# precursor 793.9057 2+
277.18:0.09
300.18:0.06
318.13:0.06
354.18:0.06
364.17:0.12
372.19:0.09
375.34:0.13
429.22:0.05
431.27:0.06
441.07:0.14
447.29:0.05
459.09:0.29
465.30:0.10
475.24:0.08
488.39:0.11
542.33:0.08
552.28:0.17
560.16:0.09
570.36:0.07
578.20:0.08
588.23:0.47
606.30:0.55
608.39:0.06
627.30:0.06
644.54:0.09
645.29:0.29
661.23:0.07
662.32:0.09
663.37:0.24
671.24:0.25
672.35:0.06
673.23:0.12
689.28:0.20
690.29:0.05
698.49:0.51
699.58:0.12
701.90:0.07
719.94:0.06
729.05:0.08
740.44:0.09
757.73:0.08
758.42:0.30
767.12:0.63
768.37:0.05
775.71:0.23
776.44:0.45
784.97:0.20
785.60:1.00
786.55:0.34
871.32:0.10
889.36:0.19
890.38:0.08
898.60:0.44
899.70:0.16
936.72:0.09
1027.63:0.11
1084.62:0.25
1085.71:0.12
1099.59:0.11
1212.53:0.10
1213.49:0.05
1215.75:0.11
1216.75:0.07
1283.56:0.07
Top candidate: EIEMGEISPILAER [0.99]
Chemical formula: C68H115N17O24S | Calculated mass: 1585.8022 Da | Precursor mass error: -3.3 ppm | Cleavages seen: 9 of 13 | Protein match: Bifunctional aspartate kinase/homoserine dehydrogenase I (thrA, A0A943E0Z9)
Fragment assignments: 354.18 b3-H2O; 372.19 b3; 375.34 y3; 475.24 a4; 488.39 y4; 542.33 b5-H2O; 560.16 b5; 608.39 y11++; 661.23 a6; 671.24 b6-H2O; 672.35 b6-H2O isotope; 673.23 y12++; 689.28 b6; 690.29 b6 isotope; 698.49 y6; 699.58 y6 isotope; 784.97 prec-H2O++; 871.32 b8-H2O; 889.36 b8; 890.38 b8 isotope; 898.60 y8; 899.70 y8 isotope; 1027.63 y9; 1084.62 y10; 1085.71 y10 isotope; 1099.59 b10; 1212.53 b11; 1213.49 b11 isotope; 1215.75 y11; 1216.75 y11 isotope; 1283.56 b12

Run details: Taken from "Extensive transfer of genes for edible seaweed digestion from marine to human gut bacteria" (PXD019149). In terms of species, the sample is from Bacteroides thetaiotaomicron. Conditions of this sample: strain: 3731. The peptides come from proteins digested with trypsin. The instrument was LTQ Orbitrap Classic. Low-resolution MS/MS; allow 0.5 m/z on fragment masses.